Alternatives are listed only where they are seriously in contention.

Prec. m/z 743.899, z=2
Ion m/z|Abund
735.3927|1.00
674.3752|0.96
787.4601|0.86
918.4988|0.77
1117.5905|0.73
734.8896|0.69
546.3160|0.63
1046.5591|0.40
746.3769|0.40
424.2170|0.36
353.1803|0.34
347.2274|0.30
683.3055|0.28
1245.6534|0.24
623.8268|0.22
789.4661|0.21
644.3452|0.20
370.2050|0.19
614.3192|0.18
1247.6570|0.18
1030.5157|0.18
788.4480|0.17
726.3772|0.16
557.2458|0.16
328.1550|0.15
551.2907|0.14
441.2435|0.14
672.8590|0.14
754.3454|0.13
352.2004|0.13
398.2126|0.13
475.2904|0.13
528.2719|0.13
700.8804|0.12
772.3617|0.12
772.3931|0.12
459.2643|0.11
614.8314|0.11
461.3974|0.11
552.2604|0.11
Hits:
1. QLQAQMLQAQVTK: 99%
Mods: none; Matched intensity: 72%; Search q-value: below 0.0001; Residues whose order the peaks leave open: Q1-L2, V11-K13
Explained peaks: 347.2274 y3, 352.2004 b3-H2O, 353.1803 b3-NH3, 370.2050 b3, 424.2170 b4-NH3, 441.2435 b4, 475.2904 y4, 546.3160 y5, 551.2907 b5-H2O, 614.3192 y11-H2O++, 674.3752 y6, 683.3055 b6-NH3, 734.8896 precursor-H2O++, 735.3927 precursor-NH3++, 787.4601 y7, 918.4988 y8, 1046.5591 y9, 1117.5905 y10, 1245.6534 y11

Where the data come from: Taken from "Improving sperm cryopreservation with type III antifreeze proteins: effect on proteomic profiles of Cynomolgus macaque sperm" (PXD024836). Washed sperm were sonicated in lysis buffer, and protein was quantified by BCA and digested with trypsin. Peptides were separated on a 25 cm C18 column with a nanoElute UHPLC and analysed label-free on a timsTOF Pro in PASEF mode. The sample: organism: Macaca fascicularis; material: sperm. The digestion used trypsin. MS instrument: timsTOF Pro.